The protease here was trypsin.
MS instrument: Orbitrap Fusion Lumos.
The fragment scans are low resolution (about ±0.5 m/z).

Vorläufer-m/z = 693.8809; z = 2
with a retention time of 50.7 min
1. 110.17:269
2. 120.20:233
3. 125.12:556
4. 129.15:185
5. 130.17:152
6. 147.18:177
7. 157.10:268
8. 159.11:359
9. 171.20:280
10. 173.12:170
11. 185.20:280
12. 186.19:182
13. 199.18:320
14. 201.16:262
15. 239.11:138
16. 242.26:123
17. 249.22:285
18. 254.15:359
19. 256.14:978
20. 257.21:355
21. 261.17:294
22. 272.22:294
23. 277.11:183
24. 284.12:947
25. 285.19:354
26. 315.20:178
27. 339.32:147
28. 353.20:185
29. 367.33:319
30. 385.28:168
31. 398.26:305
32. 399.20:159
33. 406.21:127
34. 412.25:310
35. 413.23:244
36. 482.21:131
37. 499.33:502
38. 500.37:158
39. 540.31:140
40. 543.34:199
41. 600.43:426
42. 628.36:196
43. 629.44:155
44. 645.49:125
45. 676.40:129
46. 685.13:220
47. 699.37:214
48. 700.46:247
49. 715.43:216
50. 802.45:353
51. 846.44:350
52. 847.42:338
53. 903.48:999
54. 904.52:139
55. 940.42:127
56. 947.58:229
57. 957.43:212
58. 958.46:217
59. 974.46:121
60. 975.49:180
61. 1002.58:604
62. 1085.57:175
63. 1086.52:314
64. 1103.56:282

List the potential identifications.
ALSIVTSDTPVQR
Chance of being right: 0.99
Other possibilities: none

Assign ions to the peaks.
903.48 [y(8)]; 1002.58 [y(9)]; 499.33 [y(4)]; 600.43 [y(5)]; 254.15 [b(3)-H2O]; 802.45 [y(7)]; 367.33 [b(4)-H2O]; 272.22 [b(3)]; 185.20 [b(2)]; 157.10 [a(2) or y(1)-H2O]; 685.13 [parent-H2O++]; 715.43 [y(6)]; 385.28 [b(4)]; 500.37 [y(4) 13C]; 904.52 [y(8) 13C]